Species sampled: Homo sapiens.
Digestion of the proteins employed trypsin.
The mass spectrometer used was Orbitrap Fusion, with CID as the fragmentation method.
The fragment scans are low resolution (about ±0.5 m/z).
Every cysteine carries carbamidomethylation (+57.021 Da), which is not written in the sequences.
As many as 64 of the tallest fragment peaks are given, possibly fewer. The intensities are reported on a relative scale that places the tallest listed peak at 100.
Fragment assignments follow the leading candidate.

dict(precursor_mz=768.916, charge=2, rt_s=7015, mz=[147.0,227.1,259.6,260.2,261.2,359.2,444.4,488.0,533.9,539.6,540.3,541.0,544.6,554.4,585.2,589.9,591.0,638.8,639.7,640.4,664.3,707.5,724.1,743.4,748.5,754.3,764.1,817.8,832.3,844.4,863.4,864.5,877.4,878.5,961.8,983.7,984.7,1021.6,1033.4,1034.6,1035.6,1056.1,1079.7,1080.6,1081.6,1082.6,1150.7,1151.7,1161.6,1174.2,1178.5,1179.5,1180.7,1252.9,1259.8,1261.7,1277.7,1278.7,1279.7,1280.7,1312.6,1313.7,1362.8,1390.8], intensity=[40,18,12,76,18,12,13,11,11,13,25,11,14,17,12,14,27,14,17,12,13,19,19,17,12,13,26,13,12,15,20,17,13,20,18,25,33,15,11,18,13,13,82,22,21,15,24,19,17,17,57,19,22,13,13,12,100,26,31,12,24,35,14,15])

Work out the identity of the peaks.
147.0 (y1), 260.2 (y2), 359.2 (y3), 554.4 (b6), 863.4 (b9), 1079.7 (b11), 1178.5 (b12), 1277.7 (b13), 1390.8 (b14), 1161.6 (b12-NH3), 1080.6 (b11 iso1), 1179.5 (b12 iso1), 1278.7 (b13 iso1)

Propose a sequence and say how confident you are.
- GPVGNEPLVTDVVLQ [99%]

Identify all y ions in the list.
y1, y2 and y3.

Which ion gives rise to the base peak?
The ion b13 gives the peak at m/z 1277.7; it corresponds to the first 13 residues (GPVGNEPLVTDVV), charge 1+.